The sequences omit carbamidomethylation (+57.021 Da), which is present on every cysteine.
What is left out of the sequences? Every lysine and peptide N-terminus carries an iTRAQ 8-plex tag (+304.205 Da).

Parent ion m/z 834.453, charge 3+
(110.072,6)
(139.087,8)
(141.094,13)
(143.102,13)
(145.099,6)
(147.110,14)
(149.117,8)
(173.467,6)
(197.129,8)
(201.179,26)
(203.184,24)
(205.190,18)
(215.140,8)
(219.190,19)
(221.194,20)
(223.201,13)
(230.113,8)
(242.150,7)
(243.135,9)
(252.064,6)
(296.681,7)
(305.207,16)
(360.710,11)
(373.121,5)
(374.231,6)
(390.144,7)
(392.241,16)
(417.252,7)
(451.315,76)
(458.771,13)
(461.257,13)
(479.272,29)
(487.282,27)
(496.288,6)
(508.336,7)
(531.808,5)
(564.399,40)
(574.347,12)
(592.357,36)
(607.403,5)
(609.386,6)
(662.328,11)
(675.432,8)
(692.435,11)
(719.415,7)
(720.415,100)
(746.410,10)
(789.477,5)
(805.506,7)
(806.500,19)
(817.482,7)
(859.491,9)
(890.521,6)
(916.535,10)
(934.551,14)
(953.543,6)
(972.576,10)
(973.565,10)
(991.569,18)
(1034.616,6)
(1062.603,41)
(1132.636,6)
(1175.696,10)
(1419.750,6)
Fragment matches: 451.315 (y1), 564.399 (y2), 806.500 (y4), 953.543 (y5), 392.241 (b1), 479.272 (b2), 592.357 (b3), 720.415 (b4), 934.551 (b6), 991.569 (b7), 1062.603 (b8), 1175.696 (b9), 1419.750 (b11), 675.432 (y3-NH3), 789.477 (y4-NH3), 461.257 (b2-H2O), 574.347 (b3-H2O), 916.535 (b6-H2O), 973.565 (b7-H2O), 197.129 (int IT-H2O), 215.140 (int IT), 230.113 (int TGA), 242.150 (int IQ), 390.144 (int QM[Oxidation]N)
Peptide candidates: {"SSIQITGALEDQM[Oxidation]NQLK as its M+1 isotope": "98%"}
Modified residues: oxidation on M13 | Intensity explained: 55% | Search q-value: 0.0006 | Precursor neutral mass: 2500.337 Da (M+1 peak) | Order not fixed by the main ion series: I5-T6, E10-D11, N14-Q15

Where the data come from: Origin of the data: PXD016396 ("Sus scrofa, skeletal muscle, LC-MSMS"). Organism(s): Sus scrofa domesticus. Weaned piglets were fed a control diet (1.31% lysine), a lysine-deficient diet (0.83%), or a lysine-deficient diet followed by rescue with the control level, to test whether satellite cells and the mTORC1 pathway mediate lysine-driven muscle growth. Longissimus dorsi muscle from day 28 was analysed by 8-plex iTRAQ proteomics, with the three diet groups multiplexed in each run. Conditions of this sample: run type: fraction series; strain: Duroc x Landrace x Large White crossbred; material: longissimus dorsi skeletal muscle; multiplexed diets: control (1.31% lysine), lysine deficiency (0.83% lysine), lysine rescue, pooled reference; fraction: 14. Digest: trypsin. MS instrument: Orbitrap Fusion | fragmentation: HCD.